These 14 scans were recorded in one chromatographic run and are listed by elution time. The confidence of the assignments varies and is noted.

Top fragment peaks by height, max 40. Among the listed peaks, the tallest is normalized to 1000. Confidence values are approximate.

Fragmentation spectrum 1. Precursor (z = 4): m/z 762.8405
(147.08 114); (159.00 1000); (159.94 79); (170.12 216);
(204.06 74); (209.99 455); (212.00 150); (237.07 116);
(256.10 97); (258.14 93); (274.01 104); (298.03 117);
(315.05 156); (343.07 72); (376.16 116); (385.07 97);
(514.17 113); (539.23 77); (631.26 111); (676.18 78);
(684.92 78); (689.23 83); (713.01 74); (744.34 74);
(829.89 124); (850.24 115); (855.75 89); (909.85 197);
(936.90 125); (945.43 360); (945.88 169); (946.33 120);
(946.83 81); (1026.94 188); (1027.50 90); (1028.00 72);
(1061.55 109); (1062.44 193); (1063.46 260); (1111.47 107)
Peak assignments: y1 at 147.08, Imm-W at 159.00, y2-NH3 at 258.14, b3-H2O at 343.07, y3 at 376.16, y4 at 539.23, y5 at 676.18, y11²⁺ at 689.23, b18²⁺ at 1061.55, y9 at 1111.47
Proposed sequence: SSWQEGDTYAC(+57.02)VVM(+57.02)HEALHNHYTQK
P(correct): 0.15
Other possibilities: NSWQEGDTYTC(+57.02)VVMHEALHNHYTQK 0.10
Precursor neutral mass: 3047.333 Da

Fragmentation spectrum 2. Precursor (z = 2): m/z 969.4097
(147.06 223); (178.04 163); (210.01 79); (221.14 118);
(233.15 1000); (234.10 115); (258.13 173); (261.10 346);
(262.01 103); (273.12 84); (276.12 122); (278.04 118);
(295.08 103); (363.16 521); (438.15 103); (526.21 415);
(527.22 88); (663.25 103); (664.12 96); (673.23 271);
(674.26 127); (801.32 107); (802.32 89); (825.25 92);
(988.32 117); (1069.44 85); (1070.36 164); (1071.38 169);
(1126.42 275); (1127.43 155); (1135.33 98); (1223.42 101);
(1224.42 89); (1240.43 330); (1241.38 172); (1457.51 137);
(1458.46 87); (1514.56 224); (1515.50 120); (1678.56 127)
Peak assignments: y1 at 147.06, a2 at 233.15, y2-H2O at 258.13, b2 at 261.10, y2 at 276.12, y3 at 363.16, y4 at 526.21, y4 isotope at 527.22, y5 at 673.23, y5 isotope at 674.26, y6 at 801.32, y9 at 1069.44, y10 at 1126.42, y10 isotope at 1127.43, y11-NH3 at 1223.42, y11-NH3 isotope at 1224.42, y11 at 1240.43, y11 isotope at 1241.38, y13 at 1457.51, y13 isotope at 1458.46, y14 at 1514.56, y14 isotope at 1515.50
Proposed sequence: FIYGGC(+57.02)NGN(-17.03)GNQFYSEK
P(correct): 0.35
Other possibilities: FIYGGC(+57.02)NGNGN(-17.03)QFYSEK 0.35
These differ only in where the modification sits.
Precursor neutral mass: 1936.805 Da

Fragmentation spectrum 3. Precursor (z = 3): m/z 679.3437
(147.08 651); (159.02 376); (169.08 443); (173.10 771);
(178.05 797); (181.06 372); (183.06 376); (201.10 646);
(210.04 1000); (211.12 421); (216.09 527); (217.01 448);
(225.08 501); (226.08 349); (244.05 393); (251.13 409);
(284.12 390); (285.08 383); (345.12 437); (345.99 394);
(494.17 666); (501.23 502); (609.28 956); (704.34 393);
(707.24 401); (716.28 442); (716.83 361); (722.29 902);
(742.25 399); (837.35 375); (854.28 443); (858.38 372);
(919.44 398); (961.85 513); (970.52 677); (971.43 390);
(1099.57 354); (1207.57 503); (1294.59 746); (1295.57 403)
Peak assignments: y1 at 147.08, a2 at 173.10, b2-H2O at 183.06, b2 at 201.10, y2 at 284.12, y4 at 494.17, y5 at 609.28, y12²⁺ at 716.28, y6 at 722.29, b6 at 742.25, y14²⁺ at 854.28, y16²⁺ at 961.85, y10 at 1207.57, y11 at 1294.59, y11 isotope at 1295.57
Proposed sequence: LSQEFHSLEDKLDLD(-18.01)HK
P(correct): 0.80
Other possibilities: LSQEFHSLEDKLD(-18.01)LDHK 0.05
These differ only in where the modification sits.
Precursor neutral mass: 2035.009 Da

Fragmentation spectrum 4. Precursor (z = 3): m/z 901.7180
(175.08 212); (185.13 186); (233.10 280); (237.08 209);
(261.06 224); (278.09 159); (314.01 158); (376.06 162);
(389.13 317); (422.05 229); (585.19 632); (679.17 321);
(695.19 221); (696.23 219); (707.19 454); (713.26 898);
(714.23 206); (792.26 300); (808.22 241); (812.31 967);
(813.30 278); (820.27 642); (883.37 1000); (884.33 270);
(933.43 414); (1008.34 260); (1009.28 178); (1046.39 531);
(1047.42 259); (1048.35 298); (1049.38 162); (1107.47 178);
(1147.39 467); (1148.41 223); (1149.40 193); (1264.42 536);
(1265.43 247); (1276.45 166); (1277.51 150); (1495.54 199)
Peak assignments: y1 at 175.08, b5²⁺ at 261.06, y3 at 422.05, y4 at 585.19, a6 at 679.17, y5-H2O at 695.19, b6 at 707.19, y5 at 713.26, a7 at 792.26, y6 at 812.31, y6 isotope at 813.30, b7 at 820.27, y7 at 883.37, y7 isotope at 884.33, b8 at 933.43, y8 at 1046.39, y8 isotope at 1047.42, b9 at 1048.35, b9 isotope at 1049.38, y9 at 1147.39, y9 isotope at 1148.41, b11 at 1264.42, b11 isotope at 1265.43, y10 at 1276.45, y10 isotope at 1277.51
Proposed sequence: GND(-18.01)DHWIIDTDYETYAVQYSC(+57.02)R
P(correct): 0.45
Other possibilities: GNDD(-18.01)HWIIDTDYETYAVQYSC(+57.02)R 0.45
These differ only in where the modification sits.
Precursor neutral mass: 2702.132 Da

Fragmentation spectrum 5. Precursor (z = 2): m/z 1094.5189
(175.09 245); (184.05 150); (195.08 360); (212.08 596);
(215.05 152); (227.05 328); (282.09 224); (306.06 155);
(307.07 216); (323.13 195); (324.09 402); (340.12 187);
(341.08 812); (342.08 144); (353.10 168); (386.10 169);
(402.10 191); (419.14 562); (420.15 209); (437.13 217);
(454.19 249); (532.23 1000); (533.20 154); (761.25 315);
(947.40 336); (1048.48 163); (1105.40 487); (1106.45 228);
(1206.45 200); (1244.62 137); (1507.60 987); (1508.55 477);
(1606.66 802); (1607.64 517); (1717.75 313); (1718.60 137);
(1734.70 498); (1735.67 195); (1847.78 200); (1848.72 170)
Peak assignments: y1 at 175.09, a2 at 184.05, b2-NH3 at 195.08, b2 at 212.08, b3-H2O at 323.13, b3-NH3 at 324.09, b3 at 341.08, y3-NH3 at 402.10, y3 at 419.14, y3 isotope at 420.15, b4-NH3 at 437.13, b4 at 454.19, y4 at 532.23, y4 isotope at 533.20, y7 or b7-NH3 at 761.25, y9 at 947.40, y10 at 1048.48, y11 at 1105.40, y11 isotope at 1106.45, y12 at 1206.45, y15 at 1507.60, y15 isotope at 1508.55, y16 at 1606.66, y16 isotope at 1607.64, y17 at 1734.70, y17 isotope at 1735.67, y18 at 1847.78
Proposed sequence: NPELQVD(-18.01)FGTGTGEGGDIPFR
P(correct): 0.85
Other possibilities: nothing close
Precursor neutral mass: 2187.023 Da

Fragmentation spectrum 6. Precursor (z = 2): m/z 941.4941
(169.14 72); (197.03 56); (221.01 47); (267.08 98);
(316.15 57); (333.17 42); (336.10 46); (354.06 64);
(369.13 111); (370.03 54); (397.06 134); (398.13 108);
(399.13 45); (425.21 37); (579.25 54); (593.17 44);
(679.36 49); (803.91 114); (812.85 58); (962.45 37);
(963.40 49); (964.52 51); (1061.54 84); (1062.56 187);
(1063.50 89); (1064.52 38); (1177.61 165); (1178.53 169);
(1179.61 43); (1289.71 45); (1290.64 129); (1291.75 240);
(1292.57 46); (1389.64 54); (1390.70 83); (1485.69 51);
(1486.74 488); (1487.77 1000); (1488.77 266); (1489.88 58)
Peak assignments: y3-NH3 at 316.15, y3 at 333.17, a3 at 369.13, b3 at 397.06, y5 at 579.25, b5 at 593.17, b15²⁺ at 803.91, y9 at 962.45, y10 at 1061.54, y12 at 1289.71, y14 at 1485.69
Proposed sequence: (+43.01)-SEHPVIDVNGIVVFGTR
P(correct): 0.35
Other possibilities: nothing close
Precursor neutral mass: 1880.974 Da

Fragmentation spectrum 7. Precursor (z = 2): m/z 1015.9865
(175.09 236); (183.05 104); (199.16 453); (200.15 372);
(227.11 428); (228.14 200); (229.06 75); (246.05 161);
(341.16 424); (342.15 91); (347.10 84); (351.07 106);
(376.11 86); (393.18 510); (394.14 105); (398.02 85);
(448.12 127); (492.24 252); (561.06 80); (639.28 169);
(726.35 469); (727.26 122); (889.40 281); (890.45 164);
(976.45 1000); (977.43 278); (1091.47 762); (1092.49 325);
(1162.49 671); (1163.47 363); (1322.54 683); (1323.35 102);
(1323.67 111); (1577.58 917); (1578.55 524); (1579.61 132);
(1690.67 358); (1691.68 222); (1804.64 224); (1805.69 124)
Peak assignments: y1 at 175.09, a2 at 199.16, b2 at 227.11, y2 at 246.05, b3 at 341.16, y3-NH3 at 376.11, y3 at 393.18, y3 isotope at 394.14, y4 at 492.24, y5 at 639.28, y6 at 726.35, y6 isotope at 727.26, y7 at 889.40, y7 isotope at 890.45, y8 at 976.45, y8 isotope at 977.43, y9 at 1091.47, y9 isotope at 1092.49, y10 at 1162.49, y10 isotope at 1163.47, y11 at 1322.54, y11 isotope at 1323.35, y14 at 1577.58, y14 isotope at 1578.55, y15 at 1690.67, y15 isotope at 1691.68, y16 at 1804.64, y16 isotope at 1805.69
Proposed sequence: LLNLD(-18.01)GTC(+57.02)ADSYSFVFAR
P(correct): 0.75
Other possibilities: LLNLDGT(-18.01)C(+57.02)ADSYSFVFAR 0.15
These differ only in where the modification sits.
Precursor neutral mass: 2029.958 Da

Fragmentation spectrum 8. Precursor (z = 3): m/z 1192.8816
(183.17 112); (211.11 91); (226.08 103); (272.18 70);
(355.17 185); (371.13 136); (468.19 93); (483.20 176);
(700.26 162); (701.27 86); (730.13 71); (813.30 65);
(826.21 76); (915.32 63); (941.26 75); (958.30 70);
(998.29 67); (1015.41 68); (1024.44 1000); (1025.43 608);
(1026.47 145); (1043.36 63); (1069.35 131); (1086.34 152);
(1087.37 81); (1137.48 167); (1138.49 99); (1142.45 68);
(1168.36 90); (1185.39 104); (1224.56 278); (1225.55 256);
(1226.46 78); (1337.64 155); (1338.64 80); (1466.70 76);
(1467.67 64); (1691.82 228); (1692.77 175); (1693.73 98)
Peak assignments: b3-H2O²⁺ at 226.08, y2 at 272.18, y4 at 483.20, y6 at 700.26, y6 isotope at 701.27, b5 at 730.13, y7 at 813.30, b6-NH3 at 826.21, b7-NH3 at 941.26, b7 at 958.30, b8-NH3 at 998.29, b8 at 1015.41, y9 at 1024.44, y9 isotope at 1025.43, b9-NH3 at 1069.35, b9 at 1086.34, b9 isotope at 1087.37, y10 at 1137.48, y10 isotope at 1138.49, b10-NH3 or y20²⁺ at 1168.36, b10 at 1185.39, y11 at 1224.56, y11 isotope at 1225.55, y12 at 1337.64, y12 isotope at 1338.64, y13 at 1466.70, y15 at 1691.82, y15 isotope at 1692.77
Proposed sequence: (+43.01)-HQC(+57.02)TC(+57.02)IDGAVGC(+57.02)IPLC(+57.02)PQELSLPNLGC(+57.02)PNPR
P(correct): 0.85
Other possibilities: nothing close
Precursor neutral mass: 3575.623 Da

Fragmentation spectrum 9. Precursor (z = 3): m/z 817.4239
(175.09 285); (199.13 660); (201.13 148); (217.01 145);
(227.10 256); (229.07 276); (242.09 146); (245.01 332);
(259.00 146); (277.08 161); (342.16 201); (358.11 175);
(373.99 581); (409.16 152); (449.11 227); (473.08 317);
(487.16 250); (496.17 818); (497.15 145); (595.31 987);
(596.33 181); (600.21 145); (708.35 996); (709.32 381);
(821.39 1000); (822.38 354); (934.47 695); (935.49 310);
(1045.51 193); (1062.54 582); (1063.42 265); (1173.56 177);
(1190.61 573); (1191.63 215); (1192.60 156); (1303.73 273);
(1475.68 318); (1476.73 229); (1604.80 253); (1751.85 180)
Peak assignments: y1 at 175.09, a2 at 199.13, b2 at 227.10, b3 at 342.16, y3 at 409.16, y4 at 496.17, y4 isotope at 497.15, y5 at 595.31, y5 isotope at 596.33, b5 at 600.21, y6 at 708.35, y6 isotope at 709.32, y7 at 821.39, y7 isotope at 822.38, y8 at 934.47, y8 isotope at 935.49, y9-NH3 at 1045.51, y9 at 1062.54, y9 isotope at 1063.42, y10-NH3 at 1173.56, y10 at 1190.61, y10 isotope at 1191.63, y11 at 1303.73, y13 at 1475.68, y13 isotope at 1476.73, y14 at 1604.80, y15 at 1751.85
Proposed sequence: ILDEEVFEGDIQQLLLVSD(-18.01)HR
P(correct): 0.80
Other possibilities: nothing close
Precursor neutral mass: 2449.250 Da

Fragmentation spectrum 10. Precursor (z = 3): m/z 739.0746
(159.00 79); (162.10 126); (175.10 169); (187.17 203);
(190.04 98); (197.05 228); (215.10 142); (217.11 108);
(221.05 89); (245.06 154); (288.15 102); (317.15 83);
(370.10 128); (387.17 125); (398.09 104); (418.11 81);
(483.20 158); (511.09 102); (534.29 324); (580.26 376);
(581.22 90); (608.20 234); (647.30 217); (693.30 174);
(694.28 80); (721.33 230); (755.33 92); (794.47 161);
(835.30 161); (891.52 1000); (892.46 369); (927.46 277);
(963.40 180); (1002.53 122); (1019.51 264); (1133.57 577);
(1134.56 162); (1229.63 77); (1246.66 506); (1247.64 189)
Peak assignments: y1 at 175.10, a2 at 187.17, b2-H2O at 197.05, b2 at 215.10, y2 at 288.15, y3-NH3 at 370.10, y3 at 387.17, y4 at 534.29, y5 at 647.30, y6 at 794.47, y7 at 891.52, y7 isotope at 892.46, y15²⁺ at 927.46, y8-NH3 at 1002.53, y8 at 1019.51, y9 at 1133.57, y9 isotope at 1134.56, y10-NH3 at 1229.63, y10 at 1246.66, y10 isotope at 1247.64
Proposed sequence: LTFPLD(-18.01)YHLNQPFIFVLR
P(correct): 0.70
Other possibilities: LTFPLD(-18.01)YHLNQPFLFVLR 0.15
These differ only by I and L, which have the same mass.
Precursor neutral mass: 2214.202 Da

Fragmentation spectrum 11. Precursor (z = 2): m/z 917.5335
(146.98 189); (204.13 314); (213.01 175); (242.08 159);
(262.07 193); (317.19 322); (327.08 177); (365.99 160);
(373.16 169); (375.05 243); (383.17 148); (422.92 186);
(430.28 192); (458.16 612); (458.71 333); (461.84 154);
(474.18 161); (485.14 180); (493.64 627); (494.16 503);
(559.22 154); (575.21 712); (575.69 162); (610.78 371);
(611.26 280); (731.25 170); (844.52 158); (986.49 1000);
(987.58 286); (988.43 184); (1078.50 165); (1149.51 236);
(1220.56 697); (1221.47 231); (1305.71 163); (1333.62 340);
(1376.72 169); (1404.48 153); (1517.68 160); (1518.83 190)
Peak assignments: y1 at 146.98, y2 at 204.13, y3 at 317.19, y4 at 430.28, b8²⁺ at 458.16, b9²⁺ at 493.64, b10²⁺ at 575.21, b11²⁺ at 610.78, b6 at 731.25, b7 or b16²⁺ at 844.52, b9 at 986.49, b9 isotope at 987.58, b10 at 1149.51, b11 at 1220.56, b11 isotope at 1221.47, a12 at 1305.71, b12 at 1333.62, a13 at 1376.72, b14 at 1517.68
Proposed sequence: (+43.01)-RPYTVAIAAYALALLGK
P(correct): 0.35
Other possibilities: nothing close
Precursor neutral mass: 1833.052 Da

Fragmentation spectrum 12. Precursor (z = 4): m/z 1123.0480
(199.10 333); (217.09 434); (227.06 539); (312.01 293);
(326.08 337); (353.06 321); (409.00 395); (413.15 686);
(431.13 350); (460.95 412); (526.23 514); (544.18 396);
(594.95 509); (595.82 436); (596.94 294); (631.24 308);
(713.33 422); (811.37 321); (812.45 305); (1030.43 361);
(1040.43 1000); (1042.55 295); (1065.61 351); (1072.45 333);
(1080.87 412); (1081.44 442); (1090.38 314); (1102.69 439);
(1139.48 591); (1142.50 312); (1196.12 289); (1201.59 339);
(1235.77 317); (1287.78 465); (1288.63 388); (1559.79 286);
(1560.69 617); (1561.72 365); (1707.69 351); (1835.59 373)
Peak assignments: b2 at 217.09, b3-H2O at 312.01, b8²⁺ at 409.00, b4-H2O at 413.15, b4 at 431.13, b5-H2O at 526.23, b5 at 544.18, b6 at 631.24, y7 at 811.37, y9 at 1040.43, b10 at 1042.55, y10 at 1139.48, y22²⁺ at 1287.78, y13 at 1559.79
Proposed sequence: DTLTISGKPEVTC(+57.02)VVVDVGQDDPEVQFSWFVDNVEVHTAR at M+1
P(correct): 0.60
Other possibilities: DTLTISGKPEVTC(+57.02)VVVDVGQDDPEVQ(+0.98)FSWFVDNVEVHTAR 0.10
Precursor neutral mass: 4488.163 Da (M+1 peak)

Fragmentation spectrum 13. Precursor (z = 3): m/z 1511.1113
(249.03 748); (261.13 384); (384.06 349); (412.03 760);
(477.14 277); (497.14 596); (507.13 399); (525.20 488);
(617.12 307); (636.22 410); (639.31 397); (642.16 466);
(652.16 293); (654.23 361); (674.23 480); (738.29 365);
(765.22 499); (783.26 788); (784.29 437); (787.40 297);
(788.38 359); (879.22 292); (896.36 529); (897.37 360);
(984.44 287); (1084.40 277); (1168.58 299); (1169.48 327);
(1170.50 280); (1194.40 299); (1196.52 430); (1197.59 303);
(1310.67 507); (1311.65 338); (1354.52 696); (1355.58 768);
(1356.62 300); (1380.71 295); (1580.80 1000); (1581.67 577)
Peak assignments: y2 at 261.13, y5 at 642.16, b7 at 738.29, y8 at 984.44, y28³⁺ at 1084.40, b11 at 1168.58
Proposed sequence: LLPETPSDPFAIWQITD(-18.01)RDYRPQVGVIADPSSKTLSFFNK
P(correct): 0.10
Other possibilities: LLPETPSDPFAIWQITDRD(-18.01)YRPQVGVIADPSSKTLSFFNK 0.10; LLPETPSDPFAIWQITDRDYRPQVGVIAD(-18.01)PSSKTLSFFNK 0.10
These differ only in where the modification sits.
Precursor neutral mass: 4530.312 Da

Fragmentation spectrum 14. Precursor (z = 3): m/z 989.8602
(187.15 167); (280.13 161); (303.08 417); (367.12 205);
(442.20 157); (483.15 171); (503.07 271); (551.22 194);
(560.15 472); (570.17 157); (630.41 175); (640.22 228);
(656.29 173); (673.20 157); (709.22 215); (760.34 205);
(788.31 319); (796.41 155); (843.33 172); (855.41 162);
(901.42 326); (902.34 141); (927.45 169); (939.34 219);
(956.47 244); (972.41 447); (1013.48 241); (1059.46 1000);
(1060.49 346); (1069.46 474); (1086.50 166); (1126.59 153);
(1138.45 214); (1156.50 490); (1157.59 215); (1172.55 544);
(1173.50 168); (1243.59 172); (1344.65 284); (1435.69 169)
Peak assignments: b6²⁺ at 280.13, y2 at 303.08, y4 at 503.07, y5 at 560.15, y6-NH3 at 656.29, y6 at 673.20, y7 at 788.31, b9 at 843.33, y8 at 901.42, y8 isotope at 902.34, b10-NH3 at 939.34, b10 at 956.47, y9 at 972.41, y10 at 1059.46, y10 isotope at 1060.49, b11 at 1069.46, b12-H2O at 1138.45, b12 at 1156.50, b12 isotope at 1157.59, y11 at 1172.55, y11 isotope at 1173.50, y12 at 1243.59, y13 at 1344.65, b15-H2O at 1435.69
Proposed sequence: SGESPTANVLLSPLSVATALSALS(+27.99)LGAEQR
P(correct): 0.85
Other possibilities: nothing close
Precursor neutral mass: 2966.559 Da

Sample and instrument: Digestion was done with trypsin. Peptides were fragmented with HCD. Low-resolution MS/MS; allow 0.5 m/z on fragment masses.